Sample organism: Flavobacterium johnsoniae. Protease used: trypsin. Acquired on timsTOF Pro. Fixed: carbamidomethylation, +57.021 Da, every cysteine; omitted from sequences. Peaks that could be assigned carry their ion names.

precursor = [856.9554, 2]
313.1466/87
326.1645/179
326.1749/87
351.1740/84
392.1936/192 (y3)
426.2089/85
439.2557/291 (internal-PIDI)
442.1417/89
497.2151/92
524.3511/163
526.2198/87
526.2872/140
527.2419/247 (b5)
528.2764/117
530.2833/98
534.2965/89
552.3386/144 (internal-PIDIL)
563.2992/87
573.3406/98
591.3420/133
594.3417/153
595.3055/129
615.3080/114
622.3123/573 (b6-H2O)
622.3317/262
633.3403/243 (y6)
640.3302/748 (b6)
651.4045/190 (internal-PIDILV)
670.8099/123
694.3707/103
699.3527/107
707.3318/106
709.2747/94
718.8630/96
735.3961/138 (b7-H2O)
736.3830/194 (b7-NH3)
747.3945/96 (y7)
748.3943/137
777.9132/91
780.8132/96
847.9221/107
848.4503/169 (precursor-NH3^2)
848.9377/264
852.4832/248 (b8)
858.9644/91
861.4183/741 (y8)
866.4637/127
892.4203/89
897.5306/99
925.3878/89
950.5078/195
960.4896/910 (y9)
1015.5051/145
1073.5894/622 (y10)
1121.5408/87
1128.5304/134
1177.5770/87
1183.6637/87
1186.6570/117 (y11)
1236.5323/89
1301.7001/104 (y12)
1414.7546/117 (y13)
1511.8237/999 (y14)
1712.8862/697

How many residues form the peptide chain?
Number of residues: 16.

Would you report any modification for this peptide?
No modification to report.

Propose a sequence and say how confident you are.
NSPIDILVNNAGINMK (99%)